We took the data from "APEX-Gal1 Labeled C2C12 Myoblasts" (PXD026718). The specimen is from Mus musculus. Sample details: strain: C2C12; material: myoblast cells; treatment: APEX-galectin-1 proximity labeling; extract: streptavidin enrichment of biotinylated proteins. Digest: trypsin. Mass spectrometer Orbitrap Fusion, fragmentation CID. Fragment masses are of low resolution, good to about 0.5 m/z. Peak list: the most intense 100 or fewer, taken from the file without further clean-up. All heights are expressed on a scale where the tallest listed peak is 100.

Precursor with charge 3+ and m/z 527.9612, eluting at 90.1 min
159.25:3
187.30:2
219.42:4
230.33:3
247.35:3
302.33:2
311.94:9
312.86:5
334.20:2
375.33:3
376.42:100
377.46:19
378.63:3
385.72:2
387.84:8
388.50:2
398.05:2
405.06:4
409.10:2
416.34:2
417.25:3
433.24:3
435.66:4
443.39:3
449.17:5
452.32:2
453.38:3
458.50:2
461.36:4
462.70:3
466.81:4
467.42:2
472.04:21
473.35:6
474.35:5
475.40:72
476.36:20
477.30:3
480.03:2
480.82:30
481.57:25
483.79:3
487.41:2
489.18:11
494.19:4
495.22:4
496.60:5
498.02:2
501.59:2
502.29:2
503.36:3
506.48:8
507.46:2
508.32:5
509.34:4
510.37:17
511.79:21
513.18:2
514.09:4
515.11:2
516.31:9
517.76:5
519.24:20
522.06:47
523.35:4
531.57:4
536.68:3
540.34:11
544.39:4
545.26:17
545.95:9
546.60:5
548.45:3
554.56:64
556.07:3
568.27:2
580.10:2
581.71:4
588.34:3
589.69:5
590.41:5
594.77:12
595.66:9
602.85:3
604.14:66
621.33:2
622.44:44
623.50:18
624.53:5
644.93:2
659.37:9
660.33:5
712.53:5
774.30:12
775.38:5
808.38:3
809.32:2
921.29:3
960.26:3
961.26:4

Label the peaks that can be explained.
{"475.40": "y2 +VK[TMT6plex]", "622.44": "y3 +F", "311.94": "y3++", "544.39": "b2 +WK[TMT6plex]", "659.37": "b3 +D", "774.30": "b4 +D", "480.82": "b6++ +GE", "554.56": "b7++ +F", "604.14": "b8++ +V", "472.04": "b6-H2O++", "545.26": "b7-H2O++", "594.77": "b8-H2O++", "516.31": "a2", "376.42": "y4++ or y1", "522.06": "precursor-H2O+++", "476.36": "y2 M+1", "623.50": "y3 M+1", "660.33": "b3 M+1", "775.38": "b4 M+1"}

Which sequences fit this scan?
WK[TMT6plex]DDGEFVK[TMT6plex]
Match confidence: 95%

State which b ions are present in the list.
b2, b3, b4, b6, b7 and b8.

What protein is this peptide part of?
Retinoic acid early-inducible protein 1-alpha (Raet1a, O08602), residues 173 to 181 (not unique: other genes encoding it, 2).